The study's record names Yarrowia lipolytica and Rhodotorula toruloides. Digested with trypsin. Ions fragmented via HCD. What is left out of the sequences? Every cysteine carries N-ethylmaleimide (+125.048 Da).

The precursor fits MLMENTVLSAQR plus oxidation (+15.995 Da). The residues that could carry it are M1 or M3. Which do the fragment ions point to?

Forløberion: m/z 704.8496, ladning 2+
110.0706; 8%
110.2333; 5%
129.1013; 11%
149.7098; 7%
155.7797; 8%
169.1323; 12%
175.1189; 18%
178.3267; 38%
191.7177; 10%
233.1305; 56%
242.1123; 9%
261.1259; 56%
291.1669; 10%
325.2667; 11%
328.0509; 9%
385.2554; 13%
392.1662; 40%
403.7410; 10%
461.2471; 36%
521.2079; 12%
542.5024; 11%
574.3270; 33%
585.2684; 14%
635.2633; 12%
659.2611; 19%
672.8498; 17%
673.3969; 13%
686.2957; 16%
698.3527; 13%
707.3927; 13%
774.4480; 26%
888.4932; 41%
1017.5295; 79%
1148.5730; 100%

b2 at 261.1259 and y10 at 1148.5730: consistent with M1, not with M3. M1 carries the modification: M(ox)LMENTVLSAQR.

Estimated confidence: confident
Fragment ions: 175.12 = y1; 233.13 = a2; 261.13 = b2; 392.17 = b3; 461.25 = y4; 521.21 = b4; 574.33 = y5; 672.85 = p-64^2+; 673.40 = y6; 774.45 = y7; 888.49 = y8; 1017.53 = y9; 1148.57 = y10